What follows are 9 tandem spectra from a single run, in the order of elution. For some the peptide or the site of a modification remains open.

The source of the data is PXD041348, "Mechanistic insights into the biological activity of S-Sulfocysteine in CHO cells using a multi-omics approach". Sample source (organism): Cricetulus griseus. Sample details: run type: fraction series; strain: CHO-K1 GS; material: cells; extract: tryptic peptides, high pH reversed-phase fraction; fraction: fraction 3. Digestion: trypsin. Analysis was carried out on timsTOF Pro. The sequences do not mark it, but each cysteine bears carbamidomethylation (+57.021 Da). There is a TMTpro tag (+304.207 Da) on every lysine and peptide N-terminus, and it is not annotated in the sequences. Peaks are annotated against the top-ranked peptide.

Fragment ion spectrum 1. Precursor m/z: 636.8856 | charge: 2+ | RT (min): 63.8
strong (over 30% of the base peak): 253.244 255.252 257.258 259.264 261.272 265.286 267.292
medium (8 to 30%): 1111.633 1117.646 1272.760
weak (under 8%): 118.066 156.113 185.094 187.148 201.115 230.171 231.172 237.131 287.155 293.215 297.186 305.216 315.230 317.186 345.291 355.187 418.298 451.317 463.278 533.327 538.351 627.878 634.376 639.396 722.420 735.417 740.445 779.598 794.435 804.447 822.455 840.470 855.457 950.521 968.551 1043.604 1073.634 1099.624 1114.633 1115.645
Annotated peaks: no ion series assigned
Plausible peptides: no peptide assigned
Neutral mass: 1271.757 Da

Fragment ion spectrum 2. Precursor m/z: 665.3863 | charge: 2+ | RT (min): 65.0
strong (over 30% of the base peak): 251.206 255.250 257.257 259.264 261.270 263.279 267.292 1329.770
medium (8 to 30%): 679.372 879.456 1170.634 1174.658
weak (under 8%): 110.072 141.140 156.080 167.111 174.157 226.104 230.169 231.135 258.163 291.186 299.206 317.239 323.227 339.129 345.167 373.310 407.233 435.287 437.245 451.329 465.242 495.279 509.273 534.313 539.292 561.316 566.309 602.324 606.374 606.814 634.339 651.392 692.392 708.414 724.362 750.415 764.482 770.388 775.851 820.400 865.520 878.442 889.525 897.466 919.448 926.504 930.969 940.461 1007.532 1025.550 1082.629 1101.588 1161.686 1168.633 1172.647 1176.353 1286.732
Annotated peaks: 708.414 is y4, 926.504 is y6, 750.415 is b5, 879.456 is b6, 1329.770 is p
Plausible peptides:
1. VSMAGEK - about even
Neutral mass: 1328.758 Da

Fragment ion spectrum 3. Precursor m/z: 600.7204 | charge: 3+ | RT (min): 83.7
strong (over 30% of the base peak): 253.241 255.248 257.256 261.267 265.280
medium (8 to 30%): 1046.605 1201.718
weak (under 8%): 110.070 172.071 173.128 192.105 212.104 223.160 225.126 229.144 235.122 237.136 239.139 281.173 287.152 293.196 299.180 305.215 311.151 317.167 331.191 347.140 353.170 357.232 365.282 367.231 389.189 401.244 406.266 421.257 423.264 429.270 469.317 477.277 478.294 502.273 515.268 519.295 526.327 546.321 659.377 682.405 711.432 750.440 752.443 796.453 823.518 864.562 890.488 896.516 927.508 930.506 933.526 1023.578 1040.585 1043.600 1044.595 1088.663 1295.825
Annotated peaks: no ion series assigned
Plausible peptides: unidentified
Neutral mass: 1799.139 Da

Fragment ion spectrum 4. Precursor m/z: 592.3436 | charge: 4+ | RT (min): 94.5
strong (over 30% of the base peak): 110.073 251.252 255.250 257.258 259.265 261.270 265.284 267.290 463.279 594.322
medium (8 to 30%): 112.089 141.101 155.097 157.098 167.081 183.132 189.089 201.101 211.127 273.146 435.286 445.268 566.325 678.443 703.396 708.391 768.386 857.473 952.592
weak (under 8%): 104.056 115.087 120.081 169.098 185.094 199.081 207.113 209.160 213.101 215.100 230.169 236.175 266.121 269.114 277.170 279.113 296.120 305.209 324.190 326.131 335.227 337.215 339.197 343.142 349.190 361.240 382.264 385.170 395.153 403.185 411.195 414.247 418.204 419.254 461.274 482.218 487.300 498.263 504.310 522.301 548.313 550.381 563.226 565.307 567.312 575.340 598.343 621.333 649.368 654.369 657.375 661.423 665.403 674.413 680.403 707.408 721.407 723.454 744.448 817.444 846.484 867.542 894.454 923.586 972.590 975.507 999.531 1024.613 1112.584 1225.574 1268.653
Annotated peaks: no ion series assigned
Plausible peptides: unidentified
Neutral mass: 2365.345 Da

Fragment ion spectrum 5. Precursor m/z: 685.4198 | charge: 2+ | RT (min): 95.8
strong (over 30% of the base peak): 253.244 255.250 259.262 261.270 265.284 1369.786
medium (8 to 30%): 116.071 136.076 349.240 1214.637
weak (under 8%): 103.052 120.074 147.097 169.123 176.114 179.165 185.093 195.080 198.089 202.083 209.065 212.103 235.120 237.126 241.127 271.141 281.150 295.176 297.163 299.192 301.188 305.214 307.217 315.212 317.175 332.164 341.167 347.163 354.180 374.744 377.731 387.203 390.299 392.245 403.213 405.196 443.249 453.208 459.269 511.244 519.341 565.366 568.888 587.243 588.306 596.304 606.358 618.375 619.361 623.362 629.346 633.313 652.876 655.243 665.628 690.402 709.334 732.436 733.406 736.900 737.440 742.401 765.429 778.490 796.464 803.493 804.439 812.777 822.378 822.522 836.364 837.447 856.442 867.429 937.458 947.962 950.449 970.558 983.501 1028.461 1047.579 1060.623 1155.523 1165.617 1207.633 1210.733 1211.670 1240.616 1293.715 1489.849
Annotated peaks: no ion series assigned
Plausible peptides: no reliable match
Neutral mass: 1368.825 Da

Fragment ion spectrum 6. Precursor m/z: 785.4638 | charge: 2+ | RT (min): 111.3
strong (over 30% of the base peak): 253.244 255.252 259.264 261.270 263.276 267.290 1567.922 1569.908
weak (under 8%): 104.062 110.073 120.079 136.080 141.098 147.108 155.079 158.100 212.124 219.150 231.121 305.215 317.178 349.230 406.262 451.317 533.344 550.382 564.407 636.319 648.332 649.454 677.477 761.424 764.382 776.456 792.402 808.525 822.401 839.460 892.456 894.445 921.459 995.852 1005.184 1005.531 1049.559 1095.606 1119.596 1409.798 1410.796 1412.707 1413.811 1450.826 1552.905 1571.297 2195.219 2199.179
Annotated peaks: 451.317 is y1, 550.382 is y2, 649.454 is y3, 636.319 is b3, 822.401 is b4, 921.459 is b5, 1119.596 is b7, 776.456 is p-H2O²⁺, 1569.908 is p, 305.215 is cleaved tag
Plausible peptides:
1. DTDWVVVK - less likely
2. TDDWVVVK - less likely
These differ by one swap of neighbours.
Neutral mass: 1568.913 Da

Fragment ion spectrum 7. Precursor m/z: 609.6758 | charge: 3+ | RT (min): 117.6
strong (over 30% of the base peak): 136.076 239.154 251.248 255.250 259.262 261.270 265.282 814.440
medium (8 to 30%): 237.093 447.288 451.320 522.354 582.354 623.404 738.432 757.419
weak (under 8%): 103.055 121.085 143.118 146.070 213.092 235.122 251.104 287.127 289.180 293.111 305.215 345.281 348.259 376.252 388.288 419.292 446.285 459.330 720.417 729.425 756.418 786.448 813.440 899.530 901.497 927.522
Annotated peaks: 451.320 is y1, 522.354 is y2, 623.404 is y3, 376.252 is b1, 447.288 is b2, 757.419 is b4, 814.440 is b5, 927.522 is b6, 720.417 is y4-NH3, 348.259 is a1, 419.292 is a2, 582.354 is a3, 729.425 is a4, 786.448 is a5, 899.530 is a6, 136.076 is Imm-Y, 305.215 is cleaved tag
Plausible peptides:
1. AAYFGIYNTAK - highly likely
Chemical formula: C74[13C]14H133N15[15N]4O22; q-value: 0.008; Neutral mass: 1826.006 Da; Order not fixed by the main ion series: Y3-F4, Y7-N8

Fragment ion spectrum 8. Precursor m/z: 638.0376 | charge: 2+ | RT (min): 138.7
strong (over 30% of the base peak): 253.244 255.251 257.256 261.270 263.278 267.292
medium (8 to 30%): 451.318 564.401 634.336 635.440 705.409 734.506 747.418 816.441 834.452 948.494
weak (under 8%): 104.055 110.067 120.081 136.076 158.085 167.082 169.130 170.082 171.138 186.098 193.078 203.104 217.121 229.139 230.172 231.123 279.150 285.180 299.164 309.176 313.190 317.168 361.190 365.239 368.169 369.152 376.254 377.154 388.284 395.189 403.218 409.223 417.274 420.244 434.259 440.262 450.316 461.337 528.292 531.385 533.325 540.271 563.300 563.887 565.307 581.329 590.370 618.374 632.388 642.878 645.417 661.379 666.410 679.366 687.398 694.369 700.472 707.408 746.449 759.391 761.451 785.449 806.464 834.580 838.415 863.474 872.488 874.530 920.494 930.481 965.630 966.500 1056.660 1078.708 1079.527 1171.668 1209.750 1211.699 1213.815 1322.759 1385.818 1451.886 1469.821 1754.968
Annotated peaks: no ion series assigned
Plausible peptides: unknown
Neutral mass: 1274.061 Da
Several fragments fit a peptide of similar m/z: EEAISNMVVALK/3 at m/z 638.04, with 451.318 is y1, 563.300 is b2, 564.401 is y2, 634.336 is b3, 635.440 is y3, 734.506 is y4, 747.418 is b4, 834.452 is b5, 948.494 is b6

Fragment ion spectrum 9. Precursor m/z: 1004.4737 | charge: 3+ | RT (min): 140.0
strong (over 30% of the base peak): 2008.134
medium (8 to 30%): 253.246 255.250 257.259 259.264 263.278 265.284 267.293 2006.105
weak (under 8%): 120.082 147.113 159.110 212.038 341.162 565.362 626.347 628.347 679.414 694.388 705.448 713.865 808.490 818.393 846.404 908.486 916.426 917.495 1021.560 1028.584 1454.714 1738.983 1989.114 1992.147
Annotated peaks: no ion series assigned
Plausible peptides: unassigned
Neutral mass: 3010.399 Da